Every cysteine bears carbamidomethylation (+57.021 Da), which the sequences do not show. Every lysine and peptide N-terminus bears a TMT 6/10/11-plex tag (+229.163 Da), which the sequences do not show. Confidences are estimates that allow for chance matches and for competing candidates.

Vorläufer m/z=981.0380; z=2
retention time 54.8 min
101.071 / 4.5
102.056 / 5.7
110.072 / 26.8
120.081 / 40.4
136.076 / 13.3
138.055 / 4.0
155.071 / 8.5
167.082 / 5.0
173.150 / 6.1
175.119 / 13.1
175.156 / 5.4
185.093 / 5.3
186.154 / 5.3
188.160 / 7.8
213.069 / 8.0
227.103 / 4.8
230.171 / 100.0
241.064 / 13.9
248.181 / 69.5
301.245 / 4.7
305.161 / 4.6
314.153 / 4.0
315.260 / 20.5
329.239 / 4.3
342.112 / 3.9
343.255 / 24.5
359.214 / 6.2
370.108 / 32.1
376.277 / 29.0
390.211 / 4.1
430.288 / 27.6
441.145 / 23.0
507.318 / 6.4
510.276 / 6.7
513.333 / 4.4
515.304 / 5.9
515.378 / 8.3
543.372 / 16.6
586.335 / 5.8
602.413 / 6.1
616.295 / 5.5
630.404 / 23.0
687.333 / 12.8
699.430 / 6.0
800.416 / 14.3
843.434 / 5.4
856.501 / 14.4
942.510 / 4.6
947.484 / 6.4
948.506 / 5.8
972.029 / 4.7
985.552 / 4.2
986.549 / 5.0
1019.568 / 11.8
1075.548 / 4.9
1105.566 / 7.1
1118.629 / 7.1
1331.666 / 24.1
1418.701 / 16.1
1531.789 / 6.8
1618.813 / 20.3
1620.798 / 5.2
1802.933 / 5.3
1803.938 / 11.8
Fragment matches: y1+ +R at 175.119; y7+ at 843.434; y8+ +V at 942.510; y9+ +Y at 1105.566; y11+ +PE at 1331.666; y12+ +S at 1418.701; y13+ +L at 1531.789; y14+ +S at 1618.813; b1+ +I at 343.255; b2+ +S at 430.288; b3+ +L at 543.372; b4+ +S at 630.404; b6+ +PE at 856.501; b7+ +Y at 1019.568; b8+ +V at 1118.629; y2-NH3+ at 305.161; a1+ at 315.260; a3+ at 515.378; a4+ at 602.413; precursor-H2O++ at 972.029; immonium E at 102.056; immonium F at 120.081; immonium Y at 136.076; tag ion at 230.171
Likeliest peptide: ISLSPEYVFSVSTFR
Confidence: near certain, 99%
Lower-ranked matches: none in contention
Modified residues: only the fixed ones; Calculated mass: 1960.0509 Da; Error: +5.4 ppm; Cleavages seen: 8 of 14; Source protein: Collagen alpha-3(VI) chain (COL6A3, P12111); Residues: 1381-1395; Organism: Homo sapiens; Observed mass: 1960.061 Da

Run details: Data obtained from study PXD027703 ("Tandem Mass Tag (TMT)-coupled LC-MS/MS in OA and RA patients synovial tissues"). The sample under study is from Homo sapiens. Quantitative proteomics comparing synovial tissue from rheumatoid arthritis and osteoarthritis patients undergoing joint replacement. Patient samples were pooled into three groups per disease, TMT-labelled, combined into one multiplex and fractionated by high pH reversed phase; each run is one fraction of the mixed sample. Peptides were generated by digestion with trypsin. Peptides were fragmented with HCD and the spectra were recorded on Q Exactive.